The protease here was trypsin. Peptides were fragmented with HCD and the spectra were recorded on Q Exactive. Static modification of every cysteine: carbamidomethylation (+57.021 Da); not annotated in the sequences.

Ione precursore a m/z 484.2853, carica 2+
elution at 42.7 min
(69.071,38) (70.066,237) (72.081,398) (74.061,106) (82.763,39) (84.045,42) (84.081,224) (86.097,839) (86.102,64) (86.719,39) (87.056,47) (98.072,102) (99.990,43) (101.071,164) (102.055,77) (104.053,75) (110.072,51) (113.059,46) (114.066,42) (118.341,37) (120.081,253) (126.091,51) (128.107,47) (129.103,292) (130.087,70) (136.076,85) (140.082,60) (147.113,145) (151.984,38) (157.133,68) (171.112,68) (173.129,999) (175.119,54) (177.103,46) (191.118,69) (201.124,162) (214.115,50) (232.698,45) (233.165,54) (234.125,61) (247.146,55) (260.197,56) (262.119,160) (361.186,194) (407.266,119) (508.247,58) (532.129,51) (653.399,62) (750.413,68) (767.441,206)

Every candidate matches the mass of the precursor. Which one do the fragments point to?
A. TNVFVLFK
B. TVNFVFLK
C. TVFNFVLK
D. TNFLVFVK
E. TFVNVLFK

The answer is B. Matched ions (b and y): 3 for A, 6 for B, 4 for C, 1 for D and 2 for E.

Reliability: very strong
Marked peaks: 147.113 y1, 260.197 y2, 407.266 y3, 653.399 y5, 767.441 y6, 201.124 b2, 129.103 y1-H2O, 130.087 y1-NH3, 750.413 y6-NH3, 74.061 a1, 173.129 a2, 234.125 internal NF-CO, 247.146 internal FV, 262.119 internal NF, 361.186 internal VNF, 72.081 imm. V, 84.081 imm. K-NH3, 86.097 imm. L/I, 87.056 imm. N, 120.081 imm. F